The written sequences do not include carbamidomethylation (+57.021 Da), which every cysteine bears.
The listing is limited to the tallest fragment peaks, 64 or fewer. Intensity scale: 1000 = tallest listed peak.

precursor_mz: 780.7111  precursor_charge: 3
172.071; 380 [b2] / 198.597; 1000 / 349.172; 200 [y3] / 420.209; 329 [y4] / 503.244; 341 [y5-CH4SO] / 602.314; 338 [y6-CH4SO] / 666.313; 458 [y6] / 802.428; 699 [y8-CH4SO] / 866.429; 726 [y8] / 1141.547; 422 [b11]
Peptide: GNLDVDKLNGDWFSIVM(+15.99)ASDK
Estimated probability: 90%
Competing matches: -
Molecular formula: C102H158N26O35S | Monoisotopic mass: 2339.1104 Da | Matched intensity: 80% | Neutral mass: 2339.111 Da | Order taken from the database: G1-N2, L3-D11, W12-F13, S14-I15, V16-M17, S19-K21

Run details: The sample derives from Rattus norvegicus. The protease used was trypsin.